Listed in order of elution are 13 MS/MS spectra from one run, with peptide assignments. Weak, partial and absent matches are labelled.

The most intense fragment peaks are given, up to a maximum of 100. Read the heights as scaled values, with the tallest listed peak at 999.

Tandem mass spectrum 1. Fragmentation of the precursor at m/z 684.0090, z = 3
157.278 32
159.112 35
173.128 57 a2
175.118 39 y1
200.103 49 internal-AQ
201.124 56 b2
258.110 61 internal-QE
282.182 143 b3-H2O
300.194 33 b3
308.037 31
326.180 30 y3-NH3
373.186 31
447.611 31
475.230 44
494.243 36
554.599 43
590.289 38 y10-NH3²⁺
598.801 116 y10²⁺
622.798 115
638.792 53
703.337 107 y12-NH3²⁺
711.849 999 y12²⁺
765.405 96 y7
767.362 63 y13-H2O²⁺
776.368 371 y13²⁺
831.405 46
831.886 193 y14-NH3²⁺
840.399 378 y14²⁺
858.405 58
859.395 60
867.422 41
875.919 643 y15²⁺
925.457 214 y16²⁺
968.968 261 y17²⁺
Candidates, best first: {"LSVAQEPETC[+57.0215]R[+14.0157]PHSTPAR": 0.85}

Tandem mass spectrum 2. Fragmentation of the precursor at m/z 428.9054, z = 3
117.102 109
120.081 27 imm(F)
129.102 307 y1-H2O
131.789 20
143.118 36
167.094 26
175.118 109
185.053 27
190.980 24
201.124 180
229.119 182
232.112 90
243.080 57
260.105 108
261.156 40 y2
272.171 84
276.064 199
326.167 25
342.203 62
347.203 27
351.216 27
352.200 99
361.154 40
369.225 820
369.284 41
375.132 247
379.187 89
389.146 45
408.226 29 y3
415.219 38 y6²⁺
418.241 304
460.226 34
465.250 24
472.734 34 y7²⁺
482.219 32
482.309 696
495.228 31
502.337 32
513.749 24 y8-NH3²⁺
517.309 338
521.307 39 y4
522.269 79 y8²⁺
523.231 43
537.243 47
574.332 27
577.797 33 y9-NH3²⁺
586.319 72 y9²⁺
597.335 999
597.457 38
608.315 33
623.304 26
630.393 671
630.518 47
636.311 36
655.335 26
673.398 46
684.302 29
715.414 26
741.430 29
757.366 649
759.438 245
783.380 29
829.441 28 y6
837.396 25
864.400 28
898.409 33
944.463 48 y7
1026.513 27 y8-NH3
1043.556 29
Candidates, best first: {"IKVDNH[+57.0215]LFNK": 0.40}

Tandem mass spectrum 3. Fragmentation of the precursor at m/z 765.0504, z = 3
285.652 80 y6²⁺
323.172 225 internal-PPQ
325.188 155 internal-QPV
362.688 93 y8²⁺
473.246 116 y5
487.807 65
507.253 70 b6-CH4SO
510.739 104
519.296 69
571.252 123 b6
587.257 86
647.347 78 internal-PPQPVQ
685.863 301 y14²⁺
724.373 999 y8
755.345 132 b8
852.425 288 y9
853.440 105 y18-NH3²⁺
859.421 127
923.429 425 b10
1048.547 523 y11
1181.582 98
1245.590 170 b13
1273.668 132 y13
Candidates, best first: {"PAPASM[+15.9949]PSPAPPQPVQPGPPGGSR": 0.85}

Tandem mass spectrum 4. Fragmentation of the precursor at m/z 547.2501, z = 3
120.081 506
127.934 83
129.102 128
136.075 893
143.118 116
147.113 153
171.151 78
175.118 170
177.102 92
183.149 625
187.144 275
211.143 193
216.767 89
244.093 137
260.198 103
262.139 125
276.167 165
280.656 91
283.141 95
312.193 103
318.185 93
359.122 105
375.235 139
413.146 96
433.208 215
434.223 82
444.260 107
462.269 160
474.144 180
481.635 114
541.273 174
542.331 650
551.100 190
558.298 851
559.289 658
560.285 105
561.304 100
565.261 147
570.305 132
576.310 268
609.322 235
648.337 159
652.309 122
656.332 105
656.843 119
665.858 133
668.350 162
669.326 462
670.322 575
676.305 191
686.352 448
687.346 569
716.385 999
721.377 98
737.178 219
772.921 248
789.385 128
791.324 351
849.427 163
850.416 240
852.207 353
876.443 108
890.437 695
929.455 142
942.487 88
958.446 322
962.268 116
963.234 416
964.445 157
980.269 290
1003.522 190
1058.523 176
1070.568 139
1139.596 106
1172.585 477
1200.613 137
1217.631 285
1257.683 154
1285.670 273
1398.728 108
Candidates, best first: no confident match

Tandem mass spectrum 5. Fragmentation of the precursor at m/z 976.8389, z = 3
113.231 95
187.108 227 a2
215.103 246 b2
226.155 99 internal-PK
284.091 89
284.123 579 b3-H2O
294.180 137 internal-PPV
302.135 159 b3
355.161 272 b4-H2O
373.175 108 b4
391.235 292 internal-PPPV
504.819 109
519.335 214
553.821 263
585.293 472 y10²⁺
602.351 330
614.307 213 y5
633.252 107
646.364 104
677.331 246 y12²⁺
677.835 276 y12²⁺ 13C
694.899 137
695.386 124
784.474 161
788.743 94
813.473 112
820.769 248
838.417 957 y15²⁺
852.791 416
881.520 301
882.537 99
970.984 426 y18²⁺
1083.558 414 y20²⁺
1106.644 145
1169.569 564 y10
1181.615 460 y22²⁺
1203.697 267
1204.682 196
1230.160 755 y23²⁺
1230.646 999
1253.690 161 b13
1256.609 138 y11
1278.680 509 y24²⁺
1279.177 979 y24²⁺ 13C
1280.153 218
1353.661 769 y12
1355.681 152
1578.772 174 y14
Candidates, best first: {"DVSAPPPVPKPPAPPQPSPQTQTPC[+57.0215]PAR[+14.0157]": 0.35}

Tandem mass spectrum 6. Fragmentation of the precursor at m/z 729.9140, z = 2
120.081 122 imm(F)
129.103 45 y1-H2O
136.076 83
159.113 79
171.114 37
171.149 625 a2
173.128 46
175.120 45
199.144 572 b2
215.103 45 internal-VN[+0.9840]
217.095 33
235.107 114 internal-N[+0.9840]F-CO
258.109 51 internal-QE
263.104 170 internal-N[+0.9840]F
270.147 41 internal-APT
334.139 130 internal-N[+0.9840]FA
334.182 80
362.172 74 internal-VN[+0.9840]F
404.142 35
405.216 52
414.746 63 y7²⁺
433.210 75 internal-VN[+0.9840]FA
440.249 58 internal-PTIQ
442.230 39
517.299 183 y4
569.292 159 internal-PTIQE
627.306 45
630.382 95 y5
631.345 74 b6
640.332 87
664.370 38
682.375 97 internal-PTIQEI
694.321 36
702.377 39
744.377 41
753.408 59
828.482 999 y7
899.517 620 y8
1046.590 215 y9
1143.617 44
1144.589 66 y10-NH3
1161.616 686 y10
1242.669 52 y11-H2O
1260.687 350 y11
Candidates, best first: {"VVVN[+0.9840]FAPTIQEIK": 0.99}

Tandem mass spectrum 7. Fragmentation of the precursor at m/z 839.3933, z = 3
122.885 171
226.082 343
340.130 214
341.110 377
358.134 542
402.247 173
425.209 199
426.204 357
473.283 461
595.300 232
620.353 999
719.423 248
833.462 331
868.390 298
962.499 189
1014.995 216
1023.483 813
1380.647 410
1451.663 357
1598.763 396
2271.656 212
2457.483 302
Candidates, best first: not identified

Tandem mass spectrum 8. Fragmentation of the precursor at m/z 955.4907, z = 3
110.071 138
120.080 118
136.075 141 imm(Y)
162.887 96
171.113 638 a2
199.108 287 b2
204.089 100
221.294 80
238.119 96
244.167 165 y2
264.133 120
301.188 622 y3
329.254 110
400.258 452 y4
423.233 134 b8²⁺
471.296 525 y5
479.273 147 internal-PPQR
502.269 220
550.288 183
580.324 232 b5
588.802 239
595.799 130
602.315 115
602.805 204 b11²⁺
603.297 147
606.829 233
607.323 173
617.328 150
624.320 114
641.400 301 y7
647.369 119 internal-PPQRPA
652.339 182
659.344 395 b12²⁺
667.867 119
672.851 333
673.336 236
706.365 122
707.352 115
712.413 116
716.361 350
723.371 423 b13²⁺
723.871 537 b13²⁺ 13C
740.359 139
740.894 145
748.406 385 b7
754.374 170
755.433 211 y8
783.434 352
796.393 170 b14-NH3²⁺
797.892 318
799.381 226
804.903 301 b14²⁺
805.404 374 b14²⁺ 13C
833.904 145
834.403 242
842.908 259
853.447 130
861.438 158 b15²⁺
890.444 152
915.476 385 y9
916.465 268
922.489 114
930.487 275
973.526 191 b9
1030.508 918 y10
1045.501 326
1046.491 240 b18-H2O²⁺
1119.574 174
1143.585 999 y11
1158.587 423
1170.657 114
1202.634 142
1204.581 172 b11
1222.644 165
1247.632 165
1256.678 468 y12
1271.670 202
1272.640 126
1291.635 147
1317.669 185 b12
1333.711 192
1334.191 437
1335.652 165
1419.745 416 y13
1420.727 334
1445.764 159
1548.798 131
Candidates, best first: {"TPPQRPAPQGC[+71.0371]LQYILDC[+57.0215]NGIAVGPK": 0.75}

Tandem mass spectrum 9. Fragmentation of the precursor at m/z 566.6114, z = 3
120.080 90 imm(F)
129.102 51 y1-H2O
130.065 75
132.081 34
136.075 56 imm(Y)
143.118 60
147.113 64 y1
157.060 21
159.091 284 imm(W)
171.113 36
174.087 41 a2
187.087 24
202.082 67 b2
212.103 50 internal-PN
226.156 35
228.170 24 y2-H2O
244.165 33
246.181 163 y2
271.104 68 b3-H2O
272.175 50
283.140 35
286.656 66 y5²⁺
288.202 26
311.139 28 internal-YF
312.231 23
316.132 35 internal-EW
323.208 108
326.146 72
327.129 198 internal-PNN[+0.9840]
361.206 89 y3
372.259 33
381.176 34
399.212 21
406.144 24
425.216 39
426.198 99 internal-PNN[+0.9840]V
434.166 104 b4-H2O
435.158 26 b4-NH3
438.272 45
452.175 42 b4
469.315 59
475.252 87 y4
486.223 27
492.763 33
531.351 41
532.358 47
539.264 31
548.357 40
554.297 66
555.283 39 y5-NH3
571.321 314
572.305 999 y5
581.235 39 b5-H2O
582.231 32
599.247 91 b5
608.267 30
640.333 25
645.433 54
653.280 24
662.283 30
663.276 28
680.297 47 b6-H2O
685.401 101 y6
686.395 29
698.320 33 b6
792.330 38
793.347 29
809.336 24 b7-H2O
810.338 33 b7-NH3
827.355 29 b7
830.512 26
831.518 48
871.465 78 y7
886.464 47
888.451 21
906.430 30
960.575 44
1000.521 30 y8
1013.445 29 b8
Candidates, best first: {"NSSYFVEWIPNN[+0.9840]VK": 0.95}

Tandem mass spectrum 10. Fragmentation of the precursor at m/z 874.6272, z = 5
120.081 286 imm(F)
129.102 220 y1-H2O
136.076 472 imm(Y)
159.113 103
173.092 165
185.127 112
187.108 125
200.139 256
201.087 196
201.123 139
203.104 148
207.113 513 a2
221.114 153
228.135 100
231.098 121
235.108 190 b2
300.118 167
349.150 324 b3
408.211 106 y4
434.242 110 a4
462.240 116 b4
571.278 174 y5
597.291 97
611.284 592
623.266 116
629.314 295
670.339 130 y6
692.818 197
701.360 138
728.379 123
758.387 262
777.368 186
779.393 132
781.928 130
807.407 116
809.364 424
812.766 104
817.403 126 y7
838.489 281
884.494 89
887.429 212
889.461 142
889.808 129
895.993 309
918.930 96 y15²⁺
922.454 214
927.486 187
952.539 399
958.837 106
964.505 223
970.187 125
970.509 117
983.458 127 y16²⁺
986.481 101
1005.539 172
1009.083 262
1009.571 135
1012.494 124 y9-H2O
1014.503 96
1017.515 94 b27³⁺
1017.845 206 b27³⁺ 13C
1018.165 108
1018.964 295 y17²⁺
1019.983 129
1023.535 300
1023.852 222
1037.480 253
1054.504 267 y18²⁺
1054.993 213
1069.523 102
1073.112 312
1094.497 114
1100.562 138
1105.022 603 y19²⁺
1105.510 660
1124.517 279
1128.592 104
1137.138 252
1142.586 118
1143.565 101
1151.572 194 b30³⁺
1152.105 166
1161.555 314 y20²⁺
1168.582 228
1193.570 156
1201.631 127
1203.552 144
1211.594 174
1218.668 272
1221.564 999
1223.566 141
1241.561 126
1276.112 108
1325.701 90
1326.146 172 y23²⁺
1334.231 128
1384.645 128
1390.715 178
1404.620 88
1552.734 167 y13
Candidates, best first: {"SFNIVDIKPANM[+15.9949]EELTEVITAAEFHPHQC[+57.0215]NVFVYSSSK via the M+1 peak": 0.85}

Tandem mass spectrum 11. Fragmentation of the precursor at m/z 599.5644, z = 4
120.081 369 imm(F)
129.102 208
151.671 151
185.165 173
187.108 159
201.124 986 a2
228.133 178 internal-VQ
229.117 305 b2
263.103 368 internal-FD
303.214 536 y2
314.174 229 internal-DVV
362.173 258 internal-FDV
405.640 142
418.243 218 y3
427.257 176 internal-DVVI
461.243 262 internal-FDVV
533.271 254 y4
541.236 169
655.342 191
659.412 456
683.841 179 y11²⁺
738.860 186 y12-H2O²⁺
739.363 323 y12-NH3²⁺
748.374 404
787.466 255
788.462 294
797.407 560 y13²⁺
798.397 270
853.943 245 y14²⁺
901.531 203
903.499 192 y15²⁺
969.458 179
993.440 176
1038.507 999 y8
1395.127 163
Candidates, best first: {"DLFDVVIVQAEKPNFFN[+0.9840]DKR": 0.85}

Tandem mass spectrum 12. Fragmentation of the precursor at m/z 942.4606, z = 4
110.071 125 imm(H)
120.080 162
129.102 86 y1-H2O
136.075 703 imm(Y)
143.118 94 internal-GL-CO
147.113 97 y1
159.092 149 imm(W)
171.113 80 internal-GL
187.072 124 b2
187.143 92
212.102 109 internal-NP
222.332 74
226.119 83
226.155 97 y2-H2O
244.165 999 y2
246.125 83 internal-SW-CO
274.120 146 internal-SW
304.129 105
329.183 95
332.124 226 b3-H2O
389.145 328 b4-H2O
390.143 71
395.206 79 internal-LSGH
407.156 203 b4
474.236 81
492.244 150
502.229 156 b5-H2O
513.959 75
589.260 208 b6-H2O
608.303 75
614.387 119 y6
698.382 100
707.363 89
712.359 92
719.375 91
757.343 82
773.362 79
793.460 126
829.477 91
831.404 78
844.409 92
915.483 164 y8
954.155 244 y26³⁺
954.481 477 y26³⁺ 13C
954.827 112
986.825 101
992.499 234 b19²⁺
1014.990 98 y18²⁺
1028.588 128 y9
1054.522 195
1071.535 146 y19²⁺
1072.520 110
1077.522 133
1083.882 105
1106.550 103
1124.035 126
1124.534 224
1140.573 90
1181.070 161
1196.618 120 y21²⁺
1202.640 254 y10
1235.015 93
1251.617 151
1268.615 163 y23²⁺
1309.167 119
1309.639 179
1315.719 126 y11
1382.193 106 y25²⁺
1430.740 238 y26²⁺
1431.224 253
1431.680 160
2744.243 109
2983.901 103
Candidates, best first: {"EGYGLSWNPNLSGHLLSASDDHTIC[+71.0371]LWDISAVPK": 0.40}

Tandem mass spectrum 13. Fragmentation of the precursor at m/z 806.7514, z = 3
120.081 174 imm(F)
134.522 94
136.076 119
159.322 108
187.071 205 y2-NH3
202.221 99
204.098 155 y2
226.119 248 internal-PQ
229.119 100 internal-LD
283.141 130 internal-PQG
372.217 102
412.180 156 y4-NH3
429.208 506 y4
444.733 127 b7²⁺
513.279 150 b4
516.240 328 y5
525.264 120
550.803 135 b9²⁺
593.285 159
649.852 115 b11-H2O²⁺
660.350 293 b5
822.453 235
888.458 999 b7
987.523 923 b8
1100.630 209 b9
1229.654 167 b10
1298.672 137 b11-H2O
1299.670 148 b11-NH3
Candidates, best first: {"RNELFLDVLESVNLLM[+15.9949]SPQGQ": 0.90}

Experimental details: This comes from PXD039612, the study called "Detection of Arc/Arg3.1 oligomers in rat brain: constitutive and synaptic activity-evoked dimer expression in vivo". Species: Rattus norvegicus. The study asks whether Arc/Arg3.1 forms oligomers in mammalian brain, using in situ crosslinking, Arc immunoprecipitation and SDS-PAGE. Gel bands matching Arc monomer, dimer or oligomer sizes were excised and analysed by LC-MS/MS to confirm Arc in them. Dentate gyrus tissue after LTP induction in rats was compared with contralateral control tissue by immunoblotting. Proteolytic enzyme: trypsin. Instrument: Orbitrap Exploris 480 (fragmentation by HCD).